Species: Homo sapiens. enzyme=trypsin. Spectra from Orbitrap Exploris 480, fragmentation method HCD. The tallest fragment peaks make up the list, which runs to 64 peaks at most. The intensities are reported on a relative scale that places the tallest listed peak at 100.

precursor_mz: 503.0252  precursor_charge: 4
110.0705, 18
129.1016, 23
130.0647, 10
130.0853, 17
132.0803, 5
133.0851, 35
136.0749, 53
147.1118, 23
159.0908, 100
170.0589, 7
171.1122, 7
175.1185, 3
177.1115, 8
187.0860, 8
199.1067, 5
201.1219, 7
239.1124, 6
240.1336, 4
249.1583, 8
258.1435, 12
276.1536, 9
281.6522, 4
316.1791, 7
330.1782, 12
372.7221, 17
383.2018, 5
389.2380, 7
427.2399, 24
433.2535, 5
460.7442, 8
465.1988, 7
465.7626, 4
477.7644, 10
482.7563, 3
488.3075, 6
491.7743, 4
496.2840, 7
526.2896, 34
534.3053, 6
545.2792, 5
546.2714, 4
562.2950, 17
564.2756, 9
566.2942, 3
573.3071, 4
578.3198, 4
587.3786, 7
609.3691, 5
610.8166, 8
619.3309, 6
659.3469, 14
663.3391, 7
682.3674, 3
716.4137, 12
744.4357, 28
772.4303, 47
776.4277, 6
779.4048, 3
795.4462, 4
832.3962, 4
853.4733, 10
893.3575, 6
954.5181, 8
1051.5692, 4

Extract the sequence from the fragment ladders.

Converting the precursor at m/z 503.0252 (4+) to neutral mass gives 2008.072 Da.

y series (read from the C-terminus; start 19.018, water plus a proton):
y1 147.1118: +128.0940 = K
y2 276.1536: +129.0418 = E
y3 389.2380: +113.0844 = L/I
y4 488.3075: +99.0695 = V
y5 587.3786: +99.0711 = V
y6 716.4137: +129.0351 = E
y7 853.4733: +137.0596 = H
y8 954.5181: +101.0448 = T
y9 1051.5692: +97.0511 = P
Interval from the last y ion to the full peptide (MH+): 957.51 = a gap, not read here

b ladder, read from the N-terminal end, beginning with a proton (1.007):
b? 433.2535: +432.2462 = a gap, not read here
b? 562.2950: +129.0415 = E
b? 659.3469: +97.0519 = P
b? 772.4303: +113.0834 = L/I

The complement of y 1051.5692 lies 186.09 from b 772.4303: W

What the steps support is <432.2462>EPLWPTHEVVLEK; they leave the rest open. L stands for leucine or isoleucine, which have the same mass.

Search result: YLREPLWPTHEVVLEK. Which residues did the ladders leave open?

YLR accounts for the 432.2462 gap (calc. 432.249).
The whole peptide comes to 2008.078 Da, against 2008.072 measured.

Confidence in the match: 99%
Matched peaks: [(147.1118, "y1"), (276.1536, "y2"), (389.2380, "y3"), (488.3075, "y4"), (587.3786, "y5"), (716.4137, "y6"), (853.4733, "y7"), (427.2399, "y7^2"), (954.5181, "y8"), (477.7644, "y8^2"), (1051.5692, "y9"), (526.2896, "y9^2"), (619.3309, "y10^2"), (578.3198, "y14^3"), (433.2535, "b3"), (562.2950, "b4"), (281.6522, "b4^2"), (659.3469, "b5"), (330.1782, "b5^2"), (772.4303, "b6"), (129.1016, "y1-H2O"), (130.0853, "y1-NH3"), (258.1435, "y2-H2O"), (610.8166, "y10-NH3^2"), (249.1583, "a2"), (744.4357, "a6"), (171.1122, "int PT-CO"), (199.1067, "int PT"), (239.1124, "int TH"), (383.2018, "int REP"), (496.2840, "int LREP"), (564.2756, "int PTHEV"), (663.3391, "int PTHEVV"), (110.0705, "imm. H"), (136.0749, "imm. Y"), (159.0908, "imm. W")]